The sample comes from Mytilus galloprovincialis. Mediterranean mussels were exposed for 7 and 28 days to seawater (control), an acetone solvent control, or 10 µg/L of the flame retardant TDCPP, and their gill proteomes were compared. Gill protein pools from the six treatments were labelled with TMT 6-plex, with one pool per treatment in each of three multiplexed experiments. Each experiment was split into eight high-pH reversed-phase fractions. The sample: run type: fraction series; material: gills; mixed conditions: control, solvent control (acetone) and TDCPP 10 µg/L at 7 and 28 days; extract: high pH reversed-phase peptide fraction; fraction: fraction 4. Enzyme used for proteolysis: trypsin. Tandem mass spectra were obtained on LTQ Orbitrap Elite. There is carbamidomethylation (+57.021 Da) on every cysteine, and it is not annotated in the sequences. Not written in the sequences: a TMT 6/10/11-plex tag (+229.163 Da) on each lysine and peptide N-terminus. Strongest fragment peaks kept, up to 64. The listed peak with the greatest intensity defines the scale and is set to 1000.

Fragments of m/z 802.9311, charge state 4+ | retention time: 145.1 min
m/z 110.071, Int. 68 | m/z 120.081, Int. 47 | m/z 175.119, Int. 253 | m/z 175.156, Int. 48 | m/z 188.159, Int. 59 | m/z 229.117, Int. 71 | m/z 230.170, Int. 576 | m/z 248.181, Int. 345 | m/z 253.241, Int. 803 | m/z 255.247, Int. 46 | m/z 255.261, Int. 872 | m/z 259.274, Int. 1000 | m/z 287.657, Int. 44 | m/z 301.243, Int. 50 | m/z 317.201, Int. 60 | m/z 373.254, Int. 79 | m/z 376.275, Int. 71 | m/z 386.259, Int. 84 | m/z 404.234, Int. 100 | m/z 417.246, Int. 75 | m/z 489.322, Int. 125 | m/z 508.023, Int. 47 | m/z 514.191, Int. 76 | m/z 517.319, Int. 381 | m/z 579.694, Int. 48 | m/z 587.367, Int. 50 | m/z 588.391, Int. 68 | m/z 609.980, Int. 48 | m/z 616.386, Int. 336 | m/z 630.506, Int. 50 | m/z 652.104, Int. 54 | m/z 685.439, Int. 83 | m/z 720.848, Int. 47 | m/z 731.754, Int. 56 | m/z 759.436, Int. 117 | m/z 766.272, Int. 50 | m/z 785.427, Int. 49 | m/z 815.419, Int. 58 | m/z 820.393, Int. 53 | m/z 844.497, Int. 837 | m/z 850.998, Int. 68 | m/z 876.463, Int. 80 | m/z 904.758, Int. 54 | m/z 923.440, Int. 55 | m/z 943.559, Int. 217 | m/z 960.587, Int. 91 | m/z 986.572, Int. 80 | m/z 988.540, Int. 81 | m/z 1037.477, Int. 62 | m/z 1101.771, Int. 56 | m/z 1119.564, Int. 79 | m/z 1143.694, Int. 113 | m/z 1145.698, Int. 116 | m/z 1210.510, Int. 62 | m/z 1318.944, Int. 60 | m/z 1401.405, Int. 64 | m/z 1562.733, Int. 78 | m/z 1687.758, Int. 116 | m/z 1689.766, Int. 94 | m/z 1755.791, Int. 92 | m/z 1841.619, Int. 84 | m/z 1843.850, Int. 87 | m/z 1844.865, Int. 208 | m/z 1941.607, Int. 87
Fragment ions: 175.119 = y1; 230.170 = whole tag; 317.201 = b1; 404.234 = b2; 417.246 = y3; 489.322 = a3; 514.191 = internal PWDD; 517.319 = b3; 588.391 = a4; 616.386 = b4; 685.439 = internal LDVK; 844.497 = b6; 943.559 = b7
Assignment: SSIVLDVKPWDDETDM(ox)KELER
Chance of being right: 90%
Formula: C132[13C]12H233N30[15N]3O46S
Theoretical neutral mass: 3207.6942 Da
Bond coverage: 8 of 20
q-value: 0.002
Protein match: Elongation factor 1-delta (MGAL_10B031759, A0A8B6E013)
Species: Mytilus galloprovincialis
Observed mass: 3207.695 Da